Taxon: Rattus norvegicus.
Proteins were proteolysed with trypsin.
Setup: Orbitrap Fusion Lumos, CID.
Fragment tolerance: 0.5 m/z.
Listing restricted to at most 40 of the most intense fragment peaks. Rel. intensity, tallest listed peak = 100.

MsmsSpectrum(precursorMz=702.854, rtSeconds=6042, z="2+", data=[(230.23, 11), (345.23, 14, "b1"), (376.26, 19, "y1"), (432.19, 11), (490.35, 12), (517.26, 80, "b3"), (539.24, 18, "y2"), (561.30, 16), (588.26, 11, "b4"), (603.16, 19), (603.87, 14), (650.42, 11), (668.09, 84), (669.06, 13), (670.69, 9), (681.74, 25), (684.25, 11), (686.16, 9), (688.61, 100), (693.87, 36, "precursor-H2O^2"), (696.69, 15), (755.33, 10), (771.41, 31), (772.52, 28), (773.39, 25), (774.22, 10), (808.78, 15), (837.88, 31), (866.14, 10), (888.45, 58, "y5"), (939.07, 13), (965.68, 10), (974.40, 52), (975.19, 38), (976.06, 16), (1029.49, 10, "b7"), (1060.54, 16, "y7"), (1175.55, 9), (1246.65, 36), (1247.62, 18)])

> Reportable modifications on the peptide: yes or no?
Yep: a TMT 6/10/11-plex tag on the N-terminus and a TMT 6/10/11-plex tag on K8.

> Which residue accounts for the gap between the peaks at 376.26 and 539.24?
Delta = 162.98; match: tyrosine (Y) (residue mass 163.06).

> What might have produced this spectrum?
[TMT6plex]-DGDADYYK[TMT6plex], very likely, 95%